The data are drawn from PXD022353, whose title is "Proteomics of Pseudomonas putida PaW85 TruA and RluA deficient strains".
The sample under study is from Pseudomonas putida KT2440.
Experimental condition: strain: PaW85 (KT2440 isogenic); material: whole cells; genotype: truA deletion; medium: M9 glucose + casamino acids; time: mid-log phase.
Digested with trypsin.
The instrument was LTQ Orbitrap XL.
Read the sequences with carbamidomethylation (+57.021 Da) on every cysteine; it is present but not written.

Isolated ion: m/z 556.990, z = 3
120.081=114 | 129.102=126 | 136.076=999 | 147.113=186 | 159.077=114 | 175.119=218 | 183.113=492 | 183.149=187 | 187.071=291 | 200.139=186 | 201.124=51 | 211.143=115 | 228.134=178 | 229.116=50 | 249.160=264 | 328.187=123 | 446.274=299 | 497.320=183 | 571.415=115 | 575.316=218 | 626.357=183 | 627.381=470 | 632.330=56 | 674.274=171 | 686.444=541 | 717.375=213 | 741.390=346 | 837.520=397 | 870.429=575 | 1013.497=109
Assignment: LRNLEDELDLVLVK (prob. 99%)
Mods: none; Share of listed intensity explained: 35%; Bonds covered: 7 of 13; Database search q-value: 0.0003; Observed mass: 1667.948 Da; Residues the ladder does not order: L1-L4, L10-V13
Assignments:
y1 147.11
y5 571.42
y6 686.44
b4 497.32
b4 2+ 249.16
b5 626.36
b6 741.39
b7 870.43
y1-H2O 129.10
int DLV 328.19